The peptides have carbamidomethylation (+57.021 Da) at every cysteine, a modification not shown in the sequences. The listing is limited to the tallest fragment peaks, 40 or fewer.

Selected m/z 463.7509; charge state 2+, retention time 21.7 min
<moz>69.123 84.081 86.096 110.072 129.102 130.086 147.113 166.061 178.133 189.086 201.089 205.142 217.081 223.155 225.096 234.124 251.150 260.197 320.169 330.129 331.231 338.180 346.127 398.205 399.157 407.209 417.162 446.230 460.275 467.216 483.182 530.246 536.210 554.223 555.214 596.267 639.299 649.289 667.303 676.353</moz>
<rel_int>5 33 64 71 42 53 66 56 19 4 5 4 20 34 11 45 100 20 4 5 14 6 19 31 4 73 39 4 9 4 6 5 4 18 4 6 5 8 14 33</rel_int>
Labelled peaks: 147.11 [y1], 260.20 [y2], 331.23 [y3], 460.28 [y4], 676.35 [y6], 407.21 [y7(2+)], 251.15 [b2], 338.18 [b3], 596.27 [b5], 667.30 [b6], 129.10 [y1-H2O], 130.09 [y1-NH3], 398.21 [y7-H2O(2+)], 320.17 [b3-H2O], 649.29 [b6-H2O], 223.16 [a2], 189.09 [SE-CO internal], 201.09 [EA internal], 217.08 [SE internal], 225.10 [HS internal], 330.13 [EEA internal], 346.13 [SEE internal], 417.16 [SEEA internal], 483.18 [HSEE internal], 84.08 [Imm-K-NH3], 86.10 [Imm-L/I], 110.07 [Imm-H]
Plausible peptides:
1) LHSEEAIK	0.99
Calculated mass: 925.4869 Da
Mass error: +0.4 ppm
Share of listed intensity explained: 82%
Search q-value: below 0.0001
Protein's organism: Streptococcus pneumoniae
Neutral mass: 925.487 Da

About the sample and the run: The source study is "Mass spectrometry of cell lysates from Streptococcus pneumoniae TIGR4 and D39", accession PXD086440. Organisms in this study: Streptococcus pneumoniae TIGR4 and Streptococcus pneumoniae D39. The sample was digested using trypsin. For these measurements the instrument was Q Exactive HF.